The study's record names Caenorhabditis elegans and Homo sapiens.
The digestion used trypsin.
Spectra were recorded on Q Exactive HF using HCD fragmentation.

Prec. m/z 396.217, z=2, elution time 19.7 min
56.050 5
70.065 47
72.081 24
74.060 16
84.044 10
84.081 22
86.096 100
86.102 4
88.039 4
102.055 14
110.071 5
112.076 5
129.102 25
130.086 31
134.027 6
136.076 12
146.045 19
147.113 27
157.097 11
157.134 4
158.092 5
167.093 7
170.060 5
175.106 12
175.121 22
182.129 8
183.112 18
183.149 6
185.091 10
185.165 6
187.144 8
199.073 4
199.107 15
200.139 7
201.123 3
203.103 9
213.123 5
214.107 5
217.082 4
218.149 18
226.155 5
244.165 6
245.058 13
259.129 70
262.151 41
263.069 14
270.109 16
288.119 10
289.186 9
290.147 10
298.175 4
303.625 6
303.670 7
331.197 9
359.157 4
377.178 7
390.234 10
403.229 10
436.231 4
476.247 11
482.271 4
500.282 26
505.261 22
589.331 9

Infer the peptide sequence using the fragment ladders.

The precursor ion at m/z 396.217 carries charge 2+, so its neutral mass is 790.419 Da.

Beginning at water plus a proton (19.018), read the y ions from the C-terminus:
y1 175.121: +156.103 = R
y2 262.151: +87.030 = S
y3 377.178: +115.027 = D
y4 476.247: +99.069 = V
y5 589.331: +113.084 = L/I
What remains between the final y ion and the whole peptide (MH+)? 202.10 = tentatively A + M, or T + T, order unknown

So far the sequence reads [202.10 Da]LVDSR, with masses in place of the unread parts. Leu and Ile weigh the same, so both are written L.

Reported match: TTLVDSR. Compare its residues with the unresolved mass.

202.10 = TT (calculated 202.095)
Peptide mass: 790.418 Da (calculated).

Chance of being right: 99%
Peak labels: imm(V) (72.081) | a1 (74.060) | imm(L/I) (86.096) | imm(D) (88.039) | y1-NH3 (158.092) | a2 (175.106) | y1 (175.121) | b2-H2O (185.091) | b2 (203.103) | y2 (262.151) | b3-H2O (298.175) | y3 (377.178) | y4 (476.247) | y5 (589.331)